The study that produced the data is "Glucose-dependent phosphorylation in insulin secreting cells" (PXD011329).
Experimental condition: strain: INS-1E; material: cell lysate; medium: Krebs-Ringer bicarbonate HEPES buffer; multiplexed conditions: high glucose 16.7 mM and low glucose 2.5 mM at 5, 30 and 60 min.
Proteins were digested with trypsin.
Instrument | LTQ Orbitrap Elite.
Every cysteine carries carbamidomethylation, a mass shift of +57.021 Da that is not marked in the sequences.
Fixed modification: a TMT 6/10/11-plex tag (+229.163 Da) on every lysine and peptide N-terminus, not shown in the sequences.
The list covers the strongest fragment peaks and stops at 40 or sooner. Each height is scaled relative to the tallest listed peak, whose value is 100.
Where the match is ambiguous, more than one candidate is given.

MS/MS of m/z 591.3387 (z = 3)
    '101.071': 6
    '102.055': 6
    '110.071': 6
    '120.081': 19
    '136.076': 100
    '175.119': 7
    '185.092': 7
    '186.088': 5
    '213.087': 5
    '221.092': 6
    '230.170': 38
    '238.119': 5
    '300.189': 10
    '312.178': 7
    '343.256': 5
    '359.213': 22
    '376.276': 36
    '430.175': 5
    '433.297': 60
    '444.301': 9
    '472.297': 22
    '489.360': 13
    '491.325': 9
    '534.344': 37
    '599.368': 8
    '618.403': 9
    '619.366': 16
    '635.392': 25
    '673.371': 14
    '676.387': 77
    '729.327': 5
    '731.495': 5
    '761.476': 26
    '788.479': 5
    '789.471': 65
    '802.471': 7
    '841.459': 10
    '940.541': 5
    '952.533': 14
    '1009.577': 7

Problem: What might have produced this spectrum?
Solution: EIFGLYGQTTGK
Posterior probability: 99%

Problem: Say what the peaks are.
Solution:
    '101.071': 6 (immonium Q)
    '102.055': 6 (immonium E)
    '110.071': 6 (none)
    '120.081': 19 (immonium F)
    '136.076': 100 (immonium Y)
    '175.119': 7 (none)
    '185.092': 7 (none)
    '186.088': 5 (internal GQ)
    '213.087': 5 (none)
    '221.092': 6 (internal YG)
    '230.170': 38 (tag ion)
    '238.119': 5 (none)
    '300.189': 10 (none)
    '312.178': 7 (none)
    '343.256': 5 (none)
    '359.213': 22 (b1)
    '376.276': 36 (y1)
    '430.175': 5 (none)
    '433.297': 60 (y2)
    '444.301': 9 (a2)
    '472.297': 22 (b2)
    '489.360': 13 (none)
    '491.325': 9 (none)
    '534.344': 37 (y3)
    '599.368': 8 (none)
    '618.403': 9 (none)
    '619.366': 16 (b3)
    '635.392': 25 (y4)
    '673.371': 14 (none)
    '676.387': 77 (b4)
    '729.327': 5 (none)
    '731.495': 5 (none)
    '761.476': 26 (a5)
    '788.479': 5 (none)
    '789.471': 65 (b5)
    '802.471': 7 (none)
    '841.459': 10 (none)
    '940.541': 5 (none)
    '952.533': 14 (b6)
    '1009.577': 7 (none)